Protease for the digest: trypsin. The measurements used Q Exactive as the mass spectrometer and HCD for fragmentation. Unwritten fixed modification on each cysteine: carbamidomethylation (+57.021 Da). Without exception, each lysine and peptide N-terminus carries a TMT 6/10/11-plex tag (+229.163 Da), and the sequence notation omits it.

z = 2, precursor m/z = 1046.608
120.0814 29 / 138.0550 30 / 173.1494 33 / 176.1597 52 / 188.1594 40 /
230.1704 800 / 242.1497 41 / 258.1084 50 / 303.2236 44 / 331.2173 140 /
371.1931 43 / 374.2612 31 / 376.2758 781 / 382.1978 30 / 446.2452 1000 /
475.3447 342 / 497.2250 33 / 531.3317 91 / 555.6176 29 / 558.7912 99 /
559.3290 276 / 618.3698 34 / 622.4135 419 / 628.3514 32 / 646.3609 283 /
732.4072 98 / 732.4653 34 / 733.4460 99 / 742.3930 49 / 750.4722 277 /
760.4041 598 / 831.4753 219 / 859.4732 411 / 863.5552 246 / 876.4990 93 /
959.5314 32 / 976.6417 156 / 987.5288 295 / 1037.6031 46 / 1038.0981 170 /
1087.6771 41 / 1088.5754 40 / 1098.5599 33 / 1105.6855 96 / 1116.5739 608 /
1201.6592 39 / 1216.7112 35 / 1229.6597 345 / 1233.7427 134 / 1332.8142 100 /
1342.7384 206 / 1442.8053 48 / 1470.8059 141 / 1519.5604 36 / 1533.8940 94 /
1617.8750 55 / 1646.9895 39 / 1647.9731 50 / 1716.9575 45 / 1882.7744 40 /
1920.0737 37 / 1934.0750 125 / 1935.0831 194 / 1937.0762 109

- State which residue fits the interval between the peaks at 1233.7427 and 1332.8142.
  With a residue mass of 99.0684, valine (V) matches the gap of 99.0715.

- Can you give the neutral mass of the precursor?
  That works out to 2091.201 Da: (m/z − 1.00728) × 2.

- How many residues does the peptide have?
  Residue count: 14.

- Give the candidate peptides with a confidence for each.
  TDLSNVQELLQFVK (99%)

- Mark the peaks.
  376.28 = y1+; 475.34 = y2+; 622.41 = y3+; 750.47 = y4+; 863.56 = y5+; 976.64 = y6+; 1105.69 = y7+; 1233.74 = y8+; 1332.81 = y9+; 1533.89 = y11+; 331.22 = b1+; 446.25 = b2+; 559.33 = b3+; 646.36 = b4+; 760.40 = b5+; 859.47 = b6+; 987.53 = b7+; 1116.57 = b8+; 1229.66 = b9+; 1342.74 = b10+; 1470.81 = b11+; 1617.88 = b12+; 732.47 = y4-H2O+; 733.45 = y4-NH3+; 1087.68 = y7-H2O+; 1216.71 = y8-NH3+; 628.35 = b4-H2O+; 742.39 = b5-H2O+; 1098.56 = b8-H2O+; 303.22 = a1+; 531.33 = a3+; 618.37 = a4+; 732.41 = a5+; 831.48 = a6+; 959.53 = a7+; 1088.58 = a8+; 1201.66 = a9+; 1442.81 = a11+; 1037.60 = p-H2O++; 1038.10 = p-NH3++; 242.15 = int LQ; 258.11 = int QE; 371.19 = int QEL; 120.08 = imm(F); 230.17 = intact tag